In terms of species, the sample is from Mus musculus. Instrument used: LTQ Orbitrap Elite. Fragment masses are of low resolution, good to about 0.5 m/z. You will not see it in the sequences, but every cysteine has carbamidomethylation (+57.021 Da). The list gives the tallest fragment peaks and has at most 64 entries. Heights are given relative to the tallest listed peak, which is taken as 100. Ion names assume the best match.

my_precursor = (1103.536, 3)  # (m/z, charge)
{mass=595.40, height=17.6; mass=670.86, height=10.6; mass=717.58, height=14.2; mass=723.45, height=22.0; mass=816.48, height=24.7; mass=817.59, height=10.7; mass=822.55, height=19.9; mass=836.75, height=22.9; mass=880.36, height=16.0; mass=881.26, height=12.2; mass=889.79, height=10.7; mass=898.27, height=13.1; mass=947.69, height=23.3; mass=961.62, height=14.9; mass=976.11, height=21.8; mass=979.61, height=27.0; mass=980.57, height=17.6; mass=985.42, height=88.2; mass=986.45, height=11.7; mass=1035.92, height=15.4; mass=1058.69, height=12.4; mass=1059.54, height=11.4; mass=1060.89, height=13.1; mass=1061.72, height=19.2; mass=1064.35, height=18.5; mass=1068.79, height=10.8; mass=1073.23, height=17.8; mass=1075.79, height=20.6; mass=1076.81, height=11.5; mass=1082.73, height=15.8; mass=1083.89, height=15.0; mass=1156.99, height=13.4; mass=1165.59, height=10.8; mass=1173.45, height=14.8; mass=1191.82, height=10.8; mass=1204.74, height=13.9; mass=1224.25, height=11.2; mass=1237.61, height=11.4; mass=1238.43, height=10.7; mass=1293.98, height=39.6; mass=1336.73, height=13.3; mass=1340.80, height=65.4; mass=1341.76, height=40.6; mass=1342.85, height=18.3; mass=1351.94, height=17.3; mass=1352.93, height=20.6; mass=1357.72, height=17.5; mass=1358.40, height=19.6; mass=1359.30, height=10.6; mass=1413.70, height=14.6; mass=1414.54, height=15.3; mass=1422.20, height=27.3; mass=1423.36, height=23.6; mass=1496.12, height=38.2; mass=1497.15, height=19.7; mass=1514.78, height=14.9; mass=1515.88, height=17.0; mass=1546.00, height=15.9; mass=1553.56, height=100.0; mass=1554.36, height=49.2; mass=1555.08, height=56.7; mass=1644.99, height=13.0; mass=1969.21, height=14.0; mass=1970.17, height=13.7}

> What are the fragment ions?
| m/z | ion |
|---|---|
| 1553.56 | b25 2+ |
| 985.42 | y16 2+ |
| 1340.80 | b11 |
| 1341.76 | b11 M+1 |
| 1293.98 | b21 2+ |
| 1496.12 | b24 2+ |
| 1422.20 | b23 2+ |
| 979.61 | b8 or b16 2+ |
| 816.48 | b7 |
| 836.75 | y7 |
| 723.45 | y6 |
| 822.55 | y13 2+ |
| 595.40 | y5 |
| 1357.72 | b22 2+ |
| 1351.94 | y11 |
| 1515.88 | y12 M+1 |
| 880.36 | y14 2+ |
| 1514.78 | y12 |
| 961.62 | b8-H2O |
| 1173.45 | b19 2+ |
| 717.58 | b6 |
| 1969.21 | y16 |
| 1970.17 | y16 M+1 |
| 1165.59 | y19 2+ |
| 1191.82 | y10 |
| 817.59 | b7 M+1 |
| 670.86 | b11 2+ |

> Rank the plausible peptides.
{"KRGFEVVYMTEPIDEYCVQQLKEFDGK": "99%"}